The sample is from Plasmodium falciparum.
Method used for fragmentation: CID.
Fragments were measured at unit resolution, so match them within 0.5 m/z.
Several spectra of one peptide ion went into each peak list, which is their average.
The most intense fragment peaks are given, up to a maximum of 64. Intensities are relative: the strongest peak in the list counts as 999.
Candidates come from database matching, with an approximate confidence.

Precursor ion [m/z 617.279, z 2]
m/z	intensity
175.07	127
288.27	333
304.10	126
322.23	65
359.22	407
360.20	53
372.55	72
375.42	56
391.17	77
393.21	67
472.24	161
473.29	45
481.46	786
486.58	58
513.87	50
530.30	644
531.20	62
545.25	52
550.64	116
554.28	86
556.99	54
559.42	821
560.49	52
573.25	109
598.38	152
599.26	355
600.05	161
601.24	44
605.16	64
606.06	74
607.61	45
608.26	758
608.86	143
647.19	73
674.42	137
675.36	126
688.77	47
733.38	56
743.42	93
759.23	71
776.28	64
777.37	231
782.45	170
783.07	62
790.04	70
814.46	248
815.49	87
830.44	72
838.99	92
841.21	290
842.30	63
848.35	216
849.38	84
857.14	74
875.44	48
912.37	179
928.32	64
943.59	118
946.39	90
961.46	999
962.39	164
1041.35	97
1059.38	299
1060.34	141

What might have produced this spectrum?
SSFAS(+79.97)DSLAIR (0.99)

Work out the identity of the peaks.
b2 or y1 (175.07), y2 (288.27), b3-18 (304.10), b3 (322.23), y3 (359.22), y3 13C (360.20), b4 (393.21), y4 (472.24), y4 13C (473.29), y9-98(2+) (481.46), y9(2+) (530.30), y5 (559.42), y5 13C (560.49), p-18(2+) (608.26), a6 (647.19), y6 (674.42), y7-98 (743.42), b8-98 (777.37), y8-98 (814.46), y8-98 13C (815.49), y7 (841.21), y7 13C (842.30), b9-98 (848.35), b9-98 13C (849.38), b8-18 (857.14), b8 (875.44), y8 (912.37), b9-18 (928.32), b9 (946.39), y9-98 or b10-98 (961.46), b10-18 or y9-18 (1041.35), y9 or b10 (1059.38)

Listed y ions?
y2, y3, y4, y5, y6, y7, y8 and y9.

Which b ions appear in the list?
b3, b4, b8 and b9.